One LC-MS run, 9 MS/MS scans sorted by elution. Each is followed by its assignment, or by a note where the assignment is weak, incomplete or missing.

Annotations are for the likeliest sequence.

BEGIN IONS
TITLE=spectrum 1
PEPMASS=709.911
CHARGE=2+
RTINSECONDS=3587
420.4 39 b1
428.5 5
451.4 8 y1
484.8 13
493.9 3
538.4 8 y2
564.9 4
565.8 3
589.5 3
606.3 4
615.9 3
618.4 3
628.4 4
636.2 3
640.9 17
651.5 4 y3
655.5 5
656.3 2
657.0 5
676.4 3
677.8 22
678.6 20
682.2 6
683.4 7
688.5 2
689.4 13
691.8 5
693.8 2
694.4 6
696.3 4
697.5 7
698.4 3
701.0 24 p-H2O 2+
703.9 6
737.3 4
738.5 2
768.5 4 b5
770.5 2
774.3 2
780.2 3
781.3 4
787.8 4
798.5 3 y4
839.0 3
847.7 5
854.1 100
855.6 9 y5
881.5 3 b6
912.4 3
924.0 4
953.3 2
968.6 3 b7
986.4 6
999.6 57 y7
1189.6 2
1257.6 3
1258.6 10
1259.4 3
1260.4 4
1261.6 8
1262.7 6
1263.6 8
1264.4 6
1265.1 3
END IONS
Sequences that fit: {"[TMTpro]-N[Deamidated]SGGFLSK[TMTpro]": 0.99}
Bonds covered: 6 of 7; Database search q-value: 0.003; Taxon: Homo sapiens; Order not shown by the fragments: S2-G3

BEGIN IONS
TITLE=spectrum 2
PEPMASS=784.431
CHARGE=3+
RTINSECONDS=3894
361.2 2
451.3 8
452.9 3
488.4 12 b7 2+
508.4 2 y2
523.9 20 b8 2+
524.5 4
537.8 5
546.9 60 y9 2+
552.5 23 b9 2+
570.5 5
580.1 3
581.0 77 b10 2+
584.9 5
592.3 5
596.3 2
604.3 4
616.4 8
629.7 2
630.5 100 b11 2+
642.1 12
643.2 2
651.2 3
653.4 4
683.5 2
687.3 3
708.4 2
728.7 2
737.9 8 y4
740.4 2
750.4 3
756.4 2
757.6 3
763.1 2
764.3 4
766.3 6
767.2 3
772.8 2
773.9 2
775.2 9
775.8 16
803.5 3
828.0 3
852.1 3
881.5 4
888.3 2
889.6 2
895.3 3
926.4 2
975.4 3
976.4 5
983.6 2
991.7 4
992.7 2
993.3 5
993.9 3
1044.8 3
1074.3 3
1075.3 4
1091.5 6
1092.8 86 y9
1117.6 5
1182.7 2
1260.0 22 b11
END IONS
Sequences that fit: {"[TMTpro]-TSIVQAAAGGVPGGGSNN[Deamidated]GK[TMTpro]": 0.60, "[TMTpro]-TSIVQAAAGGVPGGGSN[Deamidated]NGK[TMTpro]": 0.30}
These differ only in where the modification sits.
Taxon: Homo sapiens

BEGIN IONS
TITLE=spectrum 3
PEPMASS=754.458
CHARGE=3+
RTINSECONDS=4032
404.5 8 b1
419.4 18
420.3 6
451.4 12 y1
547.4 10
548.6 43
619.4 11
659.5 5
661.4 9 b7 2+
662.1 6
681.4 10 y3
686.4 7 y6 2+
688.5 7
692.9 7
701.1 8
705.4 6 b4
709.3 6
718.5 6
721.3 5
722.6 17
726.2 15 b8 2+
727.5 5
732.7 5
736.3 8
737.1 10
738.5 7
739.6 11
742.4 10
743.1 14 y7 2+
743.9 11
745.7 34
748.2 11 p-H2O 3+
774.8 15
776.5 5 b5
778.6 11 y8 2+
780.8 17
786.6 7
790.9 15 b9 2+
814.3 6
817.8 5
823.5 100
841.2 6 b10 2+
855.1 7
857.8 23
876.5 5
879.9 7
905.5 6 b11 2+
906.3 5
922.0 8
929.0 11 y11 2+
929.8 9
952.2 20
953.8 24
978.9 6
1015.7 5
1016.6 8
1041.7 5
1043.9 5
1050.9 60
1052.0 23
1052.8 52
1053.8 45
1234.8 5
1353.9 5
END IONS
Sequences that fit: {"[TMTpro]-VVTTAIK[TMTpro]EETEK[TMTpro] picked at isotope +1": 0.90}
Bonds covered: 9 of 11; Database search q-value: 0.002; Taxon: Homo sapiens; Order not shown by the fragments: V2-T4

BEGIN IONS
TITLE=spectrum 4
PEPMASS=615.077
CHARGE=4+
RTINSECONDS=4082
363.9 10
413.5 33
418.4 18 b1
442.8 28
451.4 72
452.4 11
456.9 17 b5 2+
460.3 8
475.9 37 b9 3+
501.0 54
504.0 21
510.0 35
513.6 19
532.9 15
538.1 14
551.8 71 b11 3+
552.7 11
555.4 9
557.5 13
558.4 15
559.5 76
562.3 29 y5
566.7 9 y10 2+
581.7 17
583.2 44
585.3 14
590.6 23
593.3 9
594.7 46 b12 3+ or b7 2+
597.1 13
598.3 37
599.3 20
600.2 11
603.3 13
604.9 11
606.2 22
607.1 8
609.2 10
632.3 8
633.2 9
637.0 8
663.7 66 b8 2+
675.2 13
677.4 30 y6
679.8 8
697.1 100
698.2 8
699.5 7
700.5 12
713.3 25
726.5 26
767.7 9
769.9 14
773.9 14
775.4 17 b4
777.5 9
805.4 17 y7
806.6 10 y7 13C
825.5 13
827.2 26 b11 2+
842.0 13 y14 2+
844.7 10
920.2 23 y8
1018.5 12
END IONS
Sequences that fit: {"[TMTpro]-IPPYHYIHVLDQN[Deamidated]SNVSR": 0.80, "[TMTpro]-IPPYHYIHVLDQNSN[Deamidated]VSR": 0.15}
These differ only in where the modification sits.
Taxon: Homo sapiens

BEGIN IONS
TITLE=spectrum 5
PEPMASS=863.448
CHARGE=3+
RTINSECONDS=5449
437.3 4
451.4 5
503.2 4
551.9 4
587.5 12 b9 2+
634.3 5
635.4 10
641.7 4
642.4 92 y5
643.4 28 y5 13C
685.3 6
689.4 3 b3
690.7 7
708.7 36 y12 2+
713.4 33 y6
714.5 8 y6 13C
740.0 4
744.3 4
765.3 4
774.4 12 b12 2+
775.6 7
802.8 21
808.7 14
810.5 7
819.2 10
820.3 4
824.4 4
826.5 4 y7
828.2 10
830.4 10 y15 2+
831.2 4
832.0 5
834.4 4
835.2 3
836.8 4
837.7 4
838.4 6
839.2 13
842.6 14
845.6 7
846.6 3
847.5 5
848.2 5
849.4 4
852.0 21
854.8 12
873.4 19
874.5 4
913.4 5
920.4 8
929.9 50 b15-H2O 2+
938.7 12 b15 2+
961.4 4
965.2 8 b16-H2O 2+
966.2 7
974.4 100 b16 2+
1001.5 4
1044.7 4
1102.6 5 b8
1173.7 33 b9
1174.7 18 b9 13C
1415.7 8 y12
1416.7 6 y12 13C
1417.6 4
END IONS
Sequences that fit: {"[TMTpro]-QQQLAGN[Deamidated]GAPFEESLAPLQER": 0.90}
Bonds covered: 8 of 20; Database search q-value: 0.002; Taxon: Homo sapiens; Order not shown by the fragments: Q1-Q3, L4-G6, N7-G8, P10-E12, E13-S14, P17-R21

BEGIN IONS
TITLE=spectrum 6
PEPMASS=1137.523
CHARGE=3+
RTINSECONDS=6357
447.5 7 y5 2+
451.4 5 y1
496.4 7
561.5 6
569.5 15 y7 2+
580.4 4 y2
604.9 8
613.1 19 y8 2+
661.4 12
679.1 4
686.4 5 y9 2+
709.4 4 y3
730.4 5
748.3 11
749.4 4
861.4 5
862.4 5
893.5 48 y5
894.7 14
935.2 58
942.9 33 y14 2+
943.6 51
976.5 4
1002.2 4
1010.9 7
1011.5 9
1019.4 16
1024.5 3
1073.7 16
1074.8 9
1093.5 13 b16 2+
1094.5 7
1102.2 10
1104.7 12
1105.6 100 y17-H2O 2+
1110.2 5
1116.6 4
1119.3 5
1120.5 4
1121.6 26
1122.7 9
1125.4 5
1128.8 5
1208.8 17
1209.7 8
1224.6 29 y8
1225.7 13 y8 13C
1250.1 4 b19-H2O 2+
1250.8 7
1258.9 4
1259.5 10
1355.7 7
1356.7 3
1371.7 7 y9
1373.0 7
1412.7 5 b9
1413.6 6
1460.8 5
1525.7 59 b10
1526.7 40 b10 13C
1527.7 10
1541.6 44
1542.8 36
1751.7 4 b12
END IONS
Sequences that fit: {"[TMTpro]-WDNDDMTDDIPESSLFSPM[Oxidation]PSEEK[TMTpro] picked at isotope +1": 0.75, "[TMTpro]-WDNDDM[Oxidation]TDDIPESSLFSPMPSEEK[TMTpro] picked at isotope +1": 0.15}
These differ only in where the modification sits.
Taxon: Homo sapiens

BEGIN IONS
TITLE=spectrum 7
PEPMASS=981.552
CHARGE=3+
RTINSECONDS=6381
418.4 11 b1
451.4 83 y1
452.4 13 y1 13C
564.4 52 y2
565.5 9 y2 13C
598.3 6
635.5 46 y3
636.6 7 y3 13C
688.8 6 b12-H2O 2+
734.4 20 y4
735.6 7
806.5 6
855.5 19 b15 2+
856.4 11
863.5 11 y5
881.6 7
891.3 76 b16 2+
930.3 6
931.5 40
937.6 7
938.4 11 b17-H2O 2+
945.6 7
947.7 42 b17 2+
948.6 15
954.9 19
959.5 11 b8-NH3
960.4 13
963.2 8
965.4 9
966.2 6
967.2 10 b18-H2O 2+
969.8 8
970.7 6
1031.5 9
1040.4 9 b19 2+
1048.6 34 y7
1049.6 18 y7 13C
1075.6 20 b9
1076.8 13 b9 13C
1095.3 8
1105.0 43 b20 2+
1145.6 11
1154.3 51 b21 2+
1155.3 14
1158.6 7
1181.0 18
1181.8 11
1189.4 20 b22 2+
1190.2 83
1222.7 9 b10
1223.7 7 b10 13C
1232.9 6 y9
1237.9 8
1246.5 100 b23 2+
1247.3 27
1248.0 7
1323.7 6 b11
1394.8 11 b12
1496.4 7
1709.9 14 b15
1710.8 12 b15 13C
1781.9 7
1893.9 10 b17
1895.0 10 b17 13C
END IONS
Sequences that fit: {"[TMTpro]-IGQGASGTVFTATDVALGQEVAIK[TMTpro] picked at isotope +1": 0.50, "[TMTpro]-IGQ[Deamidated]GASGTVFTATDVALGQEVAIK[TMTpro]": 0.20, "[TMTpro]-IGQGASGTVFTATDVALGQ[Deamidated]EVAIK[TMTpro]": 0.10}

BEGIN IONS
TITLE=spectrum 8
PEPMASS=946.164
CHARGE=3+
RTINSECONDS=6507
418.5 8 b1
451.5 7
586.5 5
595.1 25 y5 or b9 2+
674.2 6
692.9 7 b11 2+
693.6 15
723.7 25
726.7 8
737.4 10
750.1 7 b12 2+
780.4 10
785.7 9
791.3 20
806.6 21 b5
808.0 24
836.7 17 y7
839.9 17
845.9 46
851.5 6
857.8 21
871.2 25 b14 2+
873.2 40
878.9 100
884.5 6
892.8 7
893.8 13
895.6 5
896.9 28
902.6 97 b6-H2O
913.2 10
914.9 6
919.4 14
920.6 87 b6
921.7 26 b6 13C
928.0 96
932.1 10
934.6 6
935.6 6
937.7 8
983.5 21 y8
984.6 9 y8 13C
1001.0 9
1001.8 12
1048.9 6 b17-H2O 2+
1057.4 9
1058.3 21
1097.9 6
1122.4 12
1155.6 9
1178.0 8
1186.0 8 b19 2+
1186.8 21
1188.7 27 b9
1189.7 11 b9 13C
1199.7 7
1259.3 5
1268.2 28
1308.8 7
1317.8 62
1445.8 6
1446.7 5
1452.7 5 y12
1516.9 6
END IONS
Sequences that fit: {"[TMTpro]-ISTSLNPGNPVNNQIFLQEYVAN": 0.90}
Bonds covered: 10 of 22; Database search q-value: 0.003; Taxon: Homo sapiens; Order not shown by the fragments: S2-L5, P7-N9, P10-V11, N13-Q14, L17-E19, Y20-N23

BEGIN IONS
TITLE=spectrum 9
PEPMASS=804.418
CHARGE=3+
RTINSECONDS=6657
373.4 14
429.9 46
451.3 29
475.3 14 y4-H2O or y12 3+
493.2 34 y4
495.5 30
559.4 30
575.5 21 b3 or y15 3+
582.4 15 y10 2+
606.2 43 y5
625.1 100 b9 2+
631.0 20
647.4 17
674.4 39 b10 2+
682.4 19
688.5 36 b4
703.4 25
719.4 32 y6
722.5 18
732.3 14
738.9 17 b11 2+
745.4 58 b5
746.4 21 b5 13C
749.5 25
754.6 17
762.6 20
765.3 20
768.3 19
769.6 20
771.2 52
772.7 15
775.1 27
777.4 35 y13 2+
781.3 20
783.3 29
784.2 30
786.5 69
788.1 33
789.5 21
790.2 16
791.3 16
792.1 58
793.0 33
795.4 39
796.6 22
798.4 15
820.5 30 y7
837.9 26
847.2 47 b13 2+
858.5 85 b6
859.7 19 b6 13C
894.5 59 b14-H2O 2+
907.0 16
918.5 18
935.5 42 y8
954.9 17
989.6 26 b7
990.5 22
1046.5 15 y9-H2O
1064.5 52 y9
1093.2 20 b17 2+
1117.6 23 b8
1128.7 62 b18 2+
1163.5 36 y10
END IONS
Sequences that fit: {"[TMTpro]-QAALGIMQMVEDTLIEHAH": 0.99}
Bonds covered: 14 of 18; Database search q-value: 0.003; Taxon: Homo sapiens; Order not shown by the fragments: Q1-L4, E16-H17

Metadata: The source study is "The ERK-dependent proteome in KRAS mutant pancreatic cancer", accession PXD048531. Sample from Homo sapiens. The sample: material: cultured cells; health: pancreatic ductal adenocarcinoma (KRAS mutant); extract: total peptides (global proteome); multiplexed conditions: SCH772984 1 uM vs vehicle (DMSO), 1 h and 24 h; fraction: 8. The protease here was trypsin. The spectra come from Orbitrap Fusion Lumos, and fragmentation was by CID. The fragment scans are low resolution (about ±0.5 m/z).